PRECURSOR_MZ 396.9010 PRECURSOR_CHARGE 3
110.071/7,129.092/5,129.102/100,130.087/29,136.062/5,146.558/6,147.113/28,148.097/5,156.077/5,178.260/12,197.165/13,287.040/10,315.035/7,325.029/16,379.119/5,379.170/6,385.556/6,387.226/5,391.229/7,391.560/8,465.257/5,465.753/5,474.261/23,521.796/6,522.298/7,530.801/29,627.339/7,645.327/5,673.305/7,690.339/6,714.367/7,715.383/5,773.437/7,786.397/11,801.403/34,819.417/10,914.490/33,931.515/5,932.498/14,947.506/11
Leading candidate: KLSSPRGGMKK
Estimated confidence: very high
Formula: C50H93N17O14S; Precursor mass error: +0.3 ppm; Share of listed intensity explained: 59%; Bond coverage: 5 of 10; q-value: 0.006; Protein's organism: Homo sapiens; Measured neutral mass: 1187.681 Da; Residues whose order the peaks leave open: P5-M9
Peaks accounted for: 147.113 is y1; 773.437 is y7; 387.226 is y7^2; 947.506 is y9; 474.261 is y9^2; 530.801 is y10^2; 914.490 is b9; 521.796 is b10^2; 129.102 is y1-H2O; 130.087 is y1-NH3; 465.257 is y9-H2O^2; 391.229 is p-NH3^3; 627.339 is PRGGMK internal; 391.560 is p-NH3^3 13C; 522.298 is b10^2 13C

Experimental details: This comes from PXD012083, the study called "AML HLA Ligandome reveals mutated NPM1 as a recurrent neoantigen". Sample from Homo sapiens. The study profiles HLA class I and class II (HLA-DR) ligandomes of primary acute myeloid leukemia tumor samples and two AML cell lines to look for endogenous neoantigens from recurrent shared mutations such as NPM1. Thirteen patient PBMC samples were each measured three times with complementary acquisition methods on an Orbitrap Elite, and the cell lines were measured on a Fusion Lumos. Sample details: clinical group: acute myeloid leukemia; extract: HLA-bound peptides (immunoprecipitation). There was no protease digestion in this experiment. Frag. method: HCD.